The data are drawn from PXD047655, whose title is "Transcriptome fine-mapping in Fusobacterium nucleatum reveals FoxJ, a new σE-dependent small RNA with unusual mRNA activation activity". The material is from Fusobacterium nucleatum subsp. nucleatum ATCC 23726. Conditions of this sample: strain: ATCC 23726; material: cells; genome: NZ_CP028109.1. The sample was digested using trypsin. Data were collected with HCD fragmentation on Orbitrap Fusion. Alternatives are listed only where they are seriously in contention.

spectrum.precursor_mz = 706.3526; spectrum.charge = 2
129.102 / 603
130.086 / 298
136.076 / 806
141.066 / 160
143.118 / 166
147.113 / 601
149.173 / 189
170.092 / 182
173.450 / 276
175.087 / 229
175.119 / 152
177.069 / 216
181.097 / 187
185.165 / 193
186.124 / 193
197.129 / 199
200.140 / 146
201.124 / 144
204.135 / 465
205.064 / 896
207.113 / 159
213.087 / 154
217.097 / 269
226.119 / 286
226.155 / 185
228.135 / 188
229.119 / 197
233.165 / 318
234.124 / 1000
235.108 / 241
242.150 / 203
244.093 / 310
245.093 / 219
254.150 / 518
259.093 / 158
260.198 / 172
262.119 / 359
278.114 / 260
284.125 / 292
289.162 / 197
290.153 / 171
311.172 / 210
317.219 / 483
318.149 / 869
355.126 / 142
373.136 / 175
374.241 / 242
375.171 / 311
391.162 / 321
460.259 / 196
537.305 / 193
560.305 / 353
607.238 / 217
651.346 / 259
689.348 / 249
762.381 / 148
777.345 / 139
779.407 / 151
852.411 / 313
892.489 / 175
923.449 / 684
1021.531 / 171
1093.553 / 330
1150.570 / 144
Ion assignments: 147.11 is y1 +K, 260.20 is y2 +I, 374.24 is y3 +N, 537.31 is y4 +Y, 651.35 is y5 +N, 779.41 is y6 +Q, 892.49 is y7 +L, 1021.53 is y8 +E, 1150.57 is y9 +E, 262.12 is b2 +NF, 391.16 is b3 +E, 129.10 is y1-H2O, 130.09 is y1-NH3, 762.38 is y6-NH3, 245.09 is b2-NH3, 234.12 is a2, 136.08 is immonium Y
Likeliest peptide: NFEELQNYNIK
Probability correct: 90%
Not ruled out: none close
PTMs: none | Molecular formula: C63H94N16O21 | Calculated mass: 1410.6779 Da | Precursor error: +9.0 ppm | Intensity explained: 31% | Residues the ladder does not order: N1-F2
Probable second peptide in the scan: M(+15.99)GLGIAYENELGK, 2+, precursor 705.85. Ions: 204.14 is y2, 205.06 is b2, 317.22 is y3, 318.15 is b3, 375.17 is b4, 560.31 is y5, 689.35 is y6, 852.41 is y7, 923.45 is y8, 1093.55 is y10